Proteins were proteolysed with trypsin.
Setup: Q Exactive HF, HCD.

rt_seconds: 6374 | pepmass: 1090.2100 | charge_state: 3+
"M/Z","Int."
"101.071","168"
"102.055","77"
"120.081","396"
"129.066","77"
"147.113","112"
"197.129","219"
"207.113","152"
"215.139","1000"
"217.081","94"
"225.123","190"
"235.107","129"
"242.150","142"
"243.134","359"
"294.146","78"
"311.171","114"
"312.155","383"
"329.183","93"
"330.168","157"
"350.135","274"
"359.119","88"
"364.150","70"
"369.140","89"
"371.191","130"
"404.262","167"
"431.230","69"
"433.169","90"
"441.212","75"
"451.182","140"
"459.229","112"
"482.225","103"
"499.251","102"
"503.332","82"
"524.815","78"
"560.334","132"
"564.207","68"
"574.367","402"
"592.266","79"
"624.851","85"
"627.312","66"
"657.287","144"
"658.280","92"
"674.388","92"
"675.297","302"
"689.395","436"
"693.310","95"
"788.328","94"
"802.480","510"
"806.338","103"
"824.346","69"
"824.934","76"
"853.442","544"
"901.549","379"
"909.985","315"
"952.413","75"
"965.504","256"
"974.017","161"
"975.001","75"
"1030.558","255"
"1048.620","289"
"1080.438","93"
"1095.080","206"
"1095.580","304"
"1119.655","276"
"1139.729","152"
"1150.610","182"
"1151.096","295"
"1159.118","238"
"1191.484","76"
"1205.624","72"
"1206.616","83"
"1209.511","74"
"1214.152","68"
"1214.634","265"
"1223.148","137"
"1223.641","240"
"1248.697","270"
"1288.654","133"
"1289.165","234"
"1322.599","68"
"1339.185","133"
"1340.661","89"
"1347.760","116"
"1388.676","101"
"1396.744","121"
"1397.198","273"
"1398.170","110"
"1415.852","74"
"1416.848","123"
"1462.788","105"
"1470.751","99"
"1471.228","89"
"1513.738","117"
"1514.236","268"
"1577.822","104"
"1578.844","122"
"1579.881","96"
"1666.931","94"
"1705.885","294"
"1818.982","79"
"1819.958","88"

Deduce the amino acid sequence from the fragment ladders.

Converting the precursor at m/z 1090.2100 (3+) to neutral mass gives 3267.608 Da.

y series read C-terminus first; origin at water plus a proton (19.018):
y1 147.113: +128.095 = K
y3 404.262: +257.149 = a gap, perhaps E + K, or R + T
y4 503.332: +99.070 = V
y5 574.367: +71.035 = A
y6 689.395: +115.028 = D
y7 802.480: +113.085 = L/I
y8 901.549: +99.069 = V
y9 1048.620: +147.071 = F
y10 1119.655: +71.035 = A
y11 1248.697: +129.042 = E
y12 1347.760: +99.063 = V
y13 1462.788: +115.028 = D
y14 1577.822: +115.034 = D
y? 1705.885: +128.063 = a gap, perhaps Q, or A + G
y? 1818.982: +113.097 = L/I
Remaining mass between the last y ion and MH+: 1449.63 = a gap, left open

b ions in order from the N-terminus, measured from a proton (1.007):
b2 243.134: +242.127 = a gap, perhaps E + L/I, or K + N
b3 330.168: +87.034 = S
b5 592.266: +262.098 = a gap, perhaps D + F, or M + M
b6 693.310: +101.044 = T
b7 824.346: +131.036 = M
b8 952.413: +128.067 = Q
b10 1209.511: +257.098 = a gap, perhaps A + W, or E + Q
b11 1322.599: +113.088 = L/I

The complement of y 1818.982 lies 128.04 from b 1322.599: Q

These steps get as far as [gap 242.127]S[gap 262.098]TMQ[gap 257.098]LQL[gap 128.063]DDVEAFVLDAV[gap 257.149]K, leaving the gaps open. Read L as L or I.

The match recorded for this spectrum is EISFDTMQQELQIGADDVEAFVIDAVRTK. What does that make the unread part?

EI accounts for the 242.127 gap (calc. 242.127).
FD accounts for the 262.098 gap (calc. 262.095).
QE accounts for the 257.098 gap (calc. 257.101).
GA accounts for the 128.063 gap (calc. 128.059).
RT accounts for the 257.149 gap (calc. 257.149).
Whole peptide: calculated 3267.597 Da, measured 3267.608.

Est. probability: 99%
Fragment assignments:
101.071  immonium Q
102.055  a1
120.081  immonium F
129.066  int GA
147.113  y1
207.113  int SF-CO
215.139  a2
217.081  int DT
225.123  b2-H2O
235.107  int SF
242.150  int LQ
243.134  b2
312.155  b3-H2O
330.168  b3
350.135  int SFD
359.119  int GADD
364.150  int FDT
371.191  int QEL
404.262  y3
451.182  int SFDT
459.229  b4-H2O
499.251  int QQEL
503.332  y4
524.815  y9++
560.334  y10++
574.367  y5
592.266  b5
624.851  y11++
674.388  y12++
675.297  b6-H2O
689.395  y6
693.310  b6
802.480  y7
806.338  b7-H2O
824.346  b7
824.934  y15++
853.442  y16++
901.549  y8
909.985  y17++
952.413  b8
965.504  y18-NH3++
974.017  y18++
1030.558  y19++
1048.620  y9
1095.080  y20++
1095.580  y20++ M+1
1119.655  y10
1150.610  y21-NH3++
1159.118  y21++
1209.511  b10
1214.634  y22-NH3++
1223.148  y22++
1223.641  y22++ M+1
1248.697  y11
1288.654  y23++
1289.165  y23++ M+1
1322.599  b11
1339.185  y24++
1347.760  y12
1462.788  y13
1513.738  y27++
1514.236  y27++ M+1
1577.822  y14
1705.885  y16
1818.982  y17